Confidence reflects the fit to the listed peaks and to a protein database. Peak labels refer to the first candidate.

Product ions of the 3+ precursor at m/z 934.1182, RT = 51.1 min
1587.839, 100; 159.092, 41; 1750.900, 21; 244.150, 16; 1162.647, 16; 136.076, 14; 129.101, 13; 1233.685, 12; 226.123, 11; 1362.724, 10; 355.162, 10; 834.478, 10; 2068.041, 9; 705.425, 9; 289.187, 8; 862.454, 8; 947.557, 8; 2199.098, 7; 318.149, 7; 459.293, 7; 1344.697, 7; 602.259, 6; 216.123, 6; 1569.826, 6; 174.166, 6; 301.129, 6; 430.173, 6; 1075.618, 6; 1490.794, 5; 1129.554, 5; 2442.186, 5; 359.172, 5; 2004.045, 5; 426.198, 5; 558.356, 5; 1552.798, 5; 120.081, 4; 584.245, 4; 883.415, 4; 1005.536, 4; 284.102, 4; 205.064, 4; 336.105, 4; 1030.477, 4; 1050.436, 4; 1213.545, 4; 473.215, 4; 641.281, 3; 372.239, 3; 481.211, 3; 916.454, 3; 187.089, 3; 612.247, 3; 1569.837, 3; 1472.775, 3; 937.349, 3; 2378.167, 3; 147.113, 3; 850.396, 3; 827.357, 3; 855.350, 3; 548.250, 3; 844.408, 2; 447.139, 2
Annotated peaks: 147.113 (y1) | 459.293 (y4) | 558.356 (y5) | 705.425 (y6) | 834.478 (y7) | 947.557 (y8) | 1075.618 (y9) | 1162.647 (y10) | 1233.685 (y11) | 1362.724 (y12) | 1490.794 (y13) | 1587.839 (y14) | 1750.900 (y15) | 2068.041 (y18) | 2199.098 (y19) | 2442.186 (y21) | 359.172 (b3) | 473.215 (b4) | 602.259 (b5) | 937.349 (b8) | 1050.436 (b9) | 1344.697 (y12-H2O) | 1472.775 (y13-H2O) | 1569.826 (y14-H2O) | 2004.045 (y18-CH4SO) | 2378.167 (y21-CH4SO) | 584.245 (b5-H2O) | 205.064 (int(GM(+15.99))) | 301.129 (int(WN)) | 318.149 (int(GM(+15.99)L)) | 336.105 (int(MGM(+15.99))) | 355.162 (int(PQE)) | 426.198 (int(PQEA)) | 430.173 (int(WNE)) | 481.211 (int(GM(+15.99)LY)) | 120.081 (imm. F) | 136.076 (imm. Y) | 159.092 (imm. W)
What it could be:
1. TAWNEMGM(+15.99)LYPQEASQLEFVSKPK (confidence 0.80)
2. TAWNEM(+15.99)GMLYPQEASQLEFVSKPK (confidence 0.15)
The fragments leave the site open.
Precursor neutral mass: 2799.333 Da

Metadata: Digested with trypsin.